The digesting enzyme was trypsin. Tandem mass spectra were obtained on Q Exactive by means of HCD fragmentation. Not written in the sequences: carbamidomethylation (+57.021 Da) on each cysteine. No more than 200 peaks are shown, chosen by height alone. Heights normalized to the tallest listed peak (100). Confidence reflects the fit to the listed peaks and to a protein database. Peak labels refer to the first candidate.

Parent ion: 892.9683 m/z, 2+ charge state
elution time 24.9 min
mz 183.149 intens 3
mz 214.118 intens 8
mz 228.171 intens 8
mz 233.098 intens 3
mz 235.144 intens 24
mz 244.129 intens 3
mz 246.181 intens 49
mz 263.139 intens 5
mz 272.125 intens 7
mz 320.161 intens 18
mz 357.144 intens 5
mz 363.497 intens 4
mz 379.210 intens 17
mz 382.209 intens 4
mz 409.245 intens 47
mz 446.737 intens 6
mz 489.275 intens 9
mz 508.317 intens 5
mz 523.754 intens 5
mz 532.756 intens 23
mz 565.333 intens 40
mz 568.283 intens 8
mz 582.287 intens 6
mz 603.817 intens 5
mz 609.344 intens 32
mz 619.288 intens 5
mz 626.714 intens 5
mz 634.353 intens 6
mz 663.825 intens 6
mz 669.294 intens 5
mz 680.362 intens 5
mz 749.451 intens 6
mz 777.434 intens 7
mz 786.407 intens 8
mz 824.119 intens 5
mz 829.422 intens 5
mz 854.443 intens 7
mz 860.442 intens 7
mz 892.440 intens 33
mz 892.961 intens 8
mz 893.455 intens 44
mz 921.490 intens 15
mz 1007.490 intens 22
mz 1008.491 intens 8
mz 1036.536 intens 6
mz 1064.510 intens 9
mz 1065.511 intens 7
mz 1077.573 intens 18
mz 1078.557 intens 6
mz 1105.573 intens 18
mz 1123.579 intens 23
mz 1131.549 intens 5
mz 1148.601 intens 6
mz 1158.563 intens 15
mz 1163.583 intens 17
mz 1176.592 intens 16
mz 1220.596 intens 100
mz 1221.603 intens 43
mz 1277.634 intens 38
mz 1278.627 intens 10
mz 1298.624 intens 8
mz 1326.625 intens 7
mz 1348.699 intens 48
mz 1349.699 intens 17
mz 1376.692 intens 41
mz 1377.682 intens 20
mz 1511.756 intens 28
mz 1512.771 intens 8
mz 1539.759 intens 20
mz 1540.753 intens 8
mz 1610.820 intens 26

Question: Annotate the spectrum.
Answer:
y2	246.181
y3	409.245
y4	508.317
y5	565.333
y6	680.362
y12	1176.592
y16(2+)	786.407
b3	214.118
b5	382.209
b7	609.344
b9	777.434
b11	921.490
b13	1105.573
b14	1220.596
b15	1277.634
b16	1376.692
b17	1539.759
y2-H2O	228.171
a13	1077.573
a16	1348.699
a17	1511.756
VY-CO internal	235.144
VY internal	263.139
N[Deamidated]GV internal	272.125
GVY internal	320.161
b14 isotope	1221.603
b15 isotope	1278.627
a16 isotope	1349.699
a17 isotope	1512.771
b17 isotope	1540.753

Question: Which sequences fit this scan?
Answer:
  AAAPAARPASGPSN[Deamidated]GVYVK (99%)

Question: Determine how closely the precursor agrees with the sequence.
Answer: Using the theoretical m/z of 892.9681, one obtains an error of +0.2 ppm.

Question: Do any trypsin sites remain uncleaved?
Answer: There are none.

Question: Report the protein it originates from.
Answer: RNA binding protein (LMXM_31_0750, E9B2J9), residues 42 to 60.